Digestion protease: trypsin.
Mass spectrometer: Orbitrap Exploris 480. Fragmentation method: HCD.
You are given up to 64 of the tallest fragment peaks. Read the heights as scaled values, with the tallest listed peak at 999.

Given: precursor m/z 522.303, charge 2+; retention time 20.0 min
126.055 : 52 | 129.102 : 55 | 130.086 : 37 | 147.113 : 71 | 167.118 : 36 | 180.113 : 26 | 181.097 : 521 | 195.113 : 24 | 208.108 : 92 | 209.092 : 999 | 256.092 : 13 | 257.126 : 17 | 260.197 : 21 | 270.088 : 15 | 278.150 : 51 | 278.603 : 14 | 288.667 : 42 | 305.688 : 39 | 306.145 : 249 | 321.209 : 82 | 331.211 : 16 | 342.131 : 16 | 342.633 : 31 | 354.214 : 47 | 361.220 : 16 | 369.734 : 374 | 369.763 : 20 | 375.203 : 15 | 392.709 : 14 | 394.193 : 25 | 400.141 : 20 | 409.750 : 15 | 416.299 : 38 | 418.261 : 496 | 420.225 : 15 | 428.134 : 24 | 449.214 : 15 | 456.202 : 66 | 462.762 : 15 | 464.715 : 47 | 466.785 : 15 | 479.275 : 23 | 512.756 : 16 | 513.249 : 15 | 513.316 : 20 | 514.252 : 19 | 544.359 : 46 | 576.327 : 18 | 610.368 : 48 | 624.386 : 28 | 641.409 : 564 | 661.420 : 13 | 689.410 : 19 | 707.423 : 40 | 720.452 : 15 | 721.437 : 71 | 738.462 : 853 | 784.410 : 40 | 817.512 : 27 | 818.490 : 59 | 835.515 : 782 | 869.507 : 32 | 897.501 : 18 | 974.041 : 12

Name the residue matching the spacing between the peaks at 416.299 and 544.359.
Gap 128.060: glutamine (Q), residue mass 128.059.

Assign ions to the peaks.
y1 +K = 147.11 | y2 +I = 260.20 | y3 +R = 416.30 | y4 +Q = 544.36 | y5 +P = 641.41 | y5++ = 321.21 | y6 +P = 738.46 | y6++ = 369.73 | y7 +P = 835.52 | y7++ = 418.26 | y8++ +P = 466.79 | b2 +(-17.03)-QP = 209.09 | b3 +P = 306.15 | b7 = 784.41 | b7++ = 392.71 | b8 +I = 897.50 | y1-H2O = 129.10 | y1-NH3 = 130.09 | y5-NH3 = 624.39 | y6-NH3 = 721.44 | y6-NH3++ = 361.22 | y7-NH3 = 818.49 | y7-NH3++ = 409.75 | a2 = 181.10 | a3 = 278.15 | PP-CO internal = 167.12 | PP internal = 195.11 | PPPQ internal = 420.23 | PPQR internal = 479.28 | PPPQR internal = 576.33 | PPPQRI internal = 689.41

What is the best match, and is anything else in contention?
(-17.03)-QPPPPQRIK (99%)

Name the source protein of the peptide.
Paired amphipathic helix protein Sin3b (LOC113504319, A0A7E5WQC9), residues 85 to 93.

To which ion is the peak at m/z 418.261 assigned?
The identity of the m/z 418.261 peak is y7++: the last 7 residues (PPPQRIK), charge 2+.

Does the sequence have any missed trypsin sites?
Yes: after R7 (1 in all).